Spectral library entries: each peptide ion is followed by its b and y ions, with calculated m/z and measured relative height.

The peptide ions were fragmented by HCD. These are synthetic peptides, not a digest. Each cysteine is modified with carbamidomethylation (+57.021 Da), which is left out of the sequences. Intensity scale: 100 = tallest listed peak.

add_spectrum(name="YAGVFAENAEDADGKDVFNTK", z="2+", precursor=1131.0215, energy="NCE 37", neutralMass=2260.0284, mz=[147.113,235.108,248.160,292.129,362.203,391.198,509.272,608.340,723.367,851.462,908.484,1023.511,1094.548,1209.575,1338.617,1409.654], rel=[11,73,19,100,25,13,31,19,13,4,25,8,12,7,6,5], assignment=["y1","b2","y2","b3","y3","b4","y4","y5","y6","y7","y8","y9","y10","y11","y12","y13"])

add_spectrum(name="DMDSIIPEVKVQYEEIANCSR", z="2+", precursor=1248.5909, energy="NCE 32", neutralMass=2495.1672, mz=[175.119,247.075,262.151,362.102,422.182,449.134,536.225,562.218,607.262,675.302,720.346,748.862,798.396,849.388,862.917,911.444,967.986,978.431,1000.466,1024.528,1068.044,1125.557,1141.494,1191.077,1227.629,1269.553,1355.688,1368.621,1496.716,1518.751,1595.785,1724.827,1821.880,1934.964], rel=[4,17,3,24,4,65,10,40,15,15,12,8,11,13,2,82,16,14,2,2,11,3,25,5,6,30,3,37,28,2,8,6,100,9], assignment=["y1","b2","y2","b3","y3","b4","y4","b5","y5","b6","y6","y12++","y13++","y7","y14++","y15++","y16++","y8","b9","y17++","y18++","y19++","y9","y20++","b11","y10","b12","y11","y12","b13","y13","y14","y15","y16"])

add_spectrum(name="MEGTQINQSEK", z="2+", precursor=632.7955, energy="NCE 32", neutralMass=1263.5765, mz=[147.113,261.090,276.155,303.148,318.112,363.187,419.159,423.719,491.246,502.754,547.218,567.275,605.289,660.302,718.373,846.432,902.404,947.479,1004.501,1133.543], rel=[43,100,26,1,26,29,9,3,18,1,5,3,81,3,57,32,1,13,98,21], assignment=["y1","b2","y2","y5++","b3","y3","b4","y7++","y4","y9++","b5","y10++","y5","b6","y6","y7","b8","y8","y9","y10"])

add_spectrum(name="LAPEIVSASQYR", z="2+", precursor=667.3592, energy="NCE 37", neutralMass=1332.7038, mz=[175.119,185.128,282.181,338.182,411.224,466.241,524.308,553.273,575.299,624.310,711.342,810.410,923.495,1052.537,1149.590,1220.627], rel=[13,5,1,5,3,3,1,16,4,23,100,95,65,29,14,1], assignment=["y1","b2","b3","y2","b4","y3","b5","y4","y10++","y5","y6","y7","y8","y9","y10","y11"])

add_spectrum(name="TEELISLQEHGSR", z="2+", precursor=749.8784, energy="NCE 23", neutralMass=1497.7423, mz=[175.119,231.098,262.151,319.172,360.140,456.231,457.228,473.224,513.770,570.312,585.274,586.308,634.833,673.340,699.355,713.333,786.424,826.417,913.449,1026.533,1043.526,1139.617,1180.584,1237.606,1268.659,1324.638], rel=[3,15,3,14,28,15,3,46,6,13,15,21,31,6,5,30,4,18,100,36,4,10,7,2,9,2], assignment=["y1","b2","y2","y3","b3","y4","y8++","b4","y9++","y10++","y5","b5","y11++","b6","y12++","y6","b7","y7","y8","y9","b9","y10","b10","b11","y11","b12"])